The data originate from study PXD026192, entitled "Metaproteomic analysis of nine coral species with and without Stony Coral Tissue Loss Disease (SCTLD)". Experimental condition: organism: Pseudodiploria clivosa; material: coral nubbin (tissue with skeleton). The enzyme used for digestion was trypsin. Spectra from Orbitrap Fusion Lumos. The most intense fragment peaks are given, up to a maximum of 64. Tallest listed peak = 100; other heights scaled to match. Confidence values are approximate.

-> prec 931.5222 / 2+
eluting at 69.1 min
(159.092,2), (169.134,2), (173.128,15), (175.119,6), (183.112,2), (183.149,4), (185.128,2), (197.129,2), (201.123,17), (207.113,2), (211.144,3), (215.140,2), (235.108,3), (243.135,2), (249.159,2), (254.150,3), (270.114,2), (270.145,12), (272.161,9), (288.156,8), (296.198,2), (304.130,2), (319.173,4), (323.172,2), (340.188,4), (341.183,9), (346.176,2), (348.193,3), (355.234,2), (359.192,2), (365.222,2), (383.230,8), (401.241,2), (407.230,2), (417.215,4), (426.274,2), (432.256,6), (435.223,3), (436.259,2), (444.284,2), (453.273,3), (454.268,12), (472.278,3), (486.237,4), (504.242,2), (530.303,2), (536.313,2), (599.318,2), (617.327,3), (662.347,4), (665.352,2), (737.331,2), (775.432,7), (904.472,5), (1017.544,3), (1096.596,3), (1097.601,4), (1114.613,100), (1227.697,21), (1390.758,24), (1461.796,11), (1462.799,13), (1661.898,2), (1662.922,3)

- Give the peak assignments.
  175.119 → y(1)
319.173 → y(3)
432.256 → y(4)
662.347 → y(6)
775.432 → y(7)
904.472 → y(8)
1114.613 → y(10)
1227.697 → y(11)
1390.758 → y(12)
1461.796 → y(13)
1661.898 → y(15)
201.123 → b(2)
288.156 → b(3)
401.241 → b(4)
472.278 → b(5)
1096.596 → y(10)-H2O
183.112 → b(2)-H2O
270.145 → b(3)-H2O
383.230 → b(4)-H2O
454.268 → b(5)-H2O
617.327 → b(6)-H2O
173.128 → a(2)
444.284 → a(5)
183.149 → int(LP-CO)
185.128 → int(LA)
197.129 → int(LT-H2O)
207.113 → int(AY-CO)
211.144 → int(LP)
215.140 → int(LT)
235.108 → int(AY)
243.135 → int(LE)
254.150 → int(SLA-H2O)
272.161 → int(SLA)
340.188 → int(PLE)
348.193 → int(LAY)
435.223 → int(SLAY)
453.273 → int(LPLE)
1462.799 → y(13) 13C

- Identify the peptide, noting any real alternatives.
  SISLAYLPLELTELGSR 99%

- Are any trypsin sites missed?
  The peptide contains none.

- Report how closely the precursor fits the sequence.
  A theoretical m/z of 931.5171 puts the error at +5.5 ppm.

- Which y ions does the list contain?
  y1, y3, y4, y6, y7, y8, y10, y11, y12, y13 and y15.

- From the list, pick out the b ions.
  b2, b3, b4 and b5.